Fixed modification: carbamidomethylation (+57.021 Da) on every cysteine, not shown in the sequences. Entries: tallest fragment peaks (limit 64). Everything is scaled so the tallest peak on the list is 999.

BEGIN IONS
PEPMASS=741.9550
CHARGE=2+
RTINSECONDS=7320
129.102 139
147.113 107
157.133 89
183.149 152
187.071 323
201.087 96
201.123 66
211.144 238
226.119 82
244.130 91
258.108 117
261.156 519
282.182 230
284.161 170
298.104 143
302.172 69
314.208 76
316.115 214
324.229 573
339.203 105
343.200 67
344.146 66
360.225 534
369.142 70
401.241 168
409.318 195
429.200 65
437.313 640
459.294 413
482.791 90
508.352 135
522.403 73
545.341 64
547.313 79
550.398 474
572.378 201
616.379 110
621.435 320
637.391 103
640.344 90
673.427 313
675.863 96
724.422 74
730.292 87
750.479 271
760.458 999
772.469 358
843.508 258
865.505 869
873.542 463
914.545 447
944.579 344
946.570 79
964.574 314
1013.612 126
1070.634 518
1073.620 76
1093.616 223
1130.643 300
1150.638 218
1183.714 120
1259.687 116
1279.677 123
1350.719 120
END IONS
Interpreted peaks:
1070.634	y12
914.545	y10
772.469	y8
843.508	y9
282.182	b3-18
1013.612	y11
1183.714	y13
616.379	y6
201.123	b2
545.341	y5
Likeliest peptide: LSVIGVAAGVAGLLSR
Estimated confidence: 99%
Could also be: none close
Calculated monoisotopic mass: 1481.8930 Da | Matched intensity: 16% | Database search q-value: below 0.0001 | From protein: Conserved protein (Rv1770, O06803) | Species: Mycobacterium tuberculosis | Order not shown by the fragments: L1-S2, G9-V10, G12-R16

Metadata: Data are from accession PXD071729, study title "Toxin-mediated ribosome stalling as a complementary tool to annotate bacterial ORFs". Source organism: Mycobacterium tuberculosis H37Rv. The proteins underwent trypsin digestion. The instrument in this experiment was Orbitrap Eclipse.